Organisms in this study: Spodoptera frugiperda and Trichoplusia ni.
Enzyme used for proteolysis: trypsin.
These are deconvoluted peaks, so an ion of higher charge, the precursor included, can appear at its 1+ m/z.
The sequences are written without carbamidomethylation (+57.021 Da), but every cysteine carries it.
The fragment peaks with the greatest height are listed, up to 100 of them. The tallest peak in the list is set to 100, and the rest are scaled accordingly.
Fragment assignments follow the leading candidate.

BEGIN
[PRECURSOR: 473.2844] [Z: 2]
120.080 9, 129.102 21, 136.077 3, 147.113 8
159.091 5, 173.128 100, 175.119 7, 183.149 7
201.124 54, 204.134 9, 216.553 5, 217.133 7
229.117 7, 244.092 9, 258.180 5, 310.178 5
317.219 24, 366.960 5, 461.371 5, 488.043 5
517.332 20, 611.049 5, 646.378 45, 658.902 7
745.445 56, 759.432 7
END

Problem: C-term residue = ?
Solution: Lysine [K].

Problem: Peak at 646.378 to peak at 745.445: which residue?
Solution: The gap is 99.067, which matches valine (V), residue mass 99.068.

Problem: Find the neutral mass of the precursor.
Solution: 944.554 Da, calculated as (m/z − 1.00728) × 2.

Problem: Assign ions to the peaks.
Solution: y1 at 147.11 | y2 at 204.13 | y3 at 317.22 | y5 at 517.33 | y6 at 646.38 | y7 at 745.45 | b2 at 201.12 | y1-H2O at 129.10 | a2 at 173.13 | int. VE at 229.12

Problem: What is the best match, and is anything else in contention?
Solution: SLVESILGK
Assignment confidence: very strong, 99%
Other possibilities: none found

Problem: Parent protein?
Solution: V-type proton ATPase subunit E (LOC113499397, A0A7E5W4T6, Trichoplusia ni), residues 142 to 150.